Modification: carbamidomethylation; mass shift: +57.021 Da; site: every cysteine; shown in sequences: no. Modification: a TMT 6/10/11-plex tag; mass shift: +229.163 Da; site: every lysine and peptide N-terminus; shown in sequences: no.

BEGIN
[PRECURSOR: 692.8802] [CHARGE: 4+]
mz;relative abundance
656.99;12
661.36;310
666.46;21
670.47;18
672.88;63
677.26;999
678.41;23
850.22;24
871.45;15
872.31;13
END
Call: unknown

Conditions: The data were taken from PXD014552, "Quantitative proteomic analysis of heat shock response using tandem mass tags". The sample was obtained from Saccharomyces cerevisiae. The sample: run type: fraction series; method: TMT 2-plex, multinotch SPS-MS3, Orbitrap Fusion; fraction: super-fraction 12. Expect fragment mass errors of up to 0.5 m/z.